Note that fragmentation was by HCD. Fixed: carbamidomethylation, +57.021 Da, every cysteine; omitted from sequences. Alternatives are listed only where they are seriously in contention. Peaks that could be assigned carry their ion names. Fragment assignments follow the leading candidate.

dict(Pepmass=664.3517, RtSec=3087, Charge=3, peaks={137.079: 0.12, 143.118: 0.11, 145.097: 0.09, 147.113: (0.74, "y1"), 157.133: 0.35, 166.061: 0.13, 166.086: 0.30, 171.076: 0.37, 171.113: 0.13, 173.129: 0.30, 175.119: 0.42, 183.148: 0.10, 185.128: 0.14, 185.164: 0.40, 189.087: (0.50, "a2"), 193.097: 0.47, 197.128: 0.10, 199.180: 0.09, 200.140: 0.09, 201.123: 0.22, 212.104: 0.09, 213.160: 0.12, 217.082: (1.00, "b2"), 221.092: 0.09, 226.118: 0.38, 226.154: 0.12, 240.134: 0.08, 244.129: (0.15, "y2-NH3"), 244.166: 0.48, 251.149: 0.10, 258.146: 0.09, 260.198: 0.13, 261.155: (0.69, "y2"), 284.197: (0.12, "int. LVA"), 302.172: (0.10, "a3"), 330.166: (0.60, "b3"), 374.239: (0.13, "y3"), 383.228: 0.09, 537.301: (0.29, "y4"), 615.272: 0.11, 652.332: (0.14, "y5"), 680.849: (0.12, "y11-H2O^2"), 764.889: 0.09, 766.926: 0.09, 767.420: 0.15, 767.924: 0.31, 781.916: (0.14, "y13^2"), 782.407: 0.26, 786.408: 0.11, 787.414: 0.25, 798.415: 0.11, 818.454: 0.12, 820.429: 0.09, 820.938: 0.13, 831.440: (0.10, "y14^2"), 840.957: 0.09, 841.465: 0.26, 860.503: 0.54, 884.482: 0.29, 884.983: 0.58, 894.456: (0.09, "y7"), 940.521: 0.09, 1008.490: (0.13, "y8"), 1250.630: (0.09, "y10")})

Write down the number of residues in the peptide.
Peptide length = 17 residues.

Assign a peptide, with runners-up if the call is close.
#1 TDLVAIQNKNEIDYLNK, 0.99

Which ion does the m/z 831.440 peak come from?
m/z 831.440 is y14^2: the last 14 residues (VAIQNKNEIDYLNK), charge 2+.

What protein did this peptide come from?
P-selectin (SELP, P16109), residues 65 to 81.

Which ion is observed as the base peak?
Peak at m/z 217.082, assigned b2: the first 2 residues (TD), charge 1+.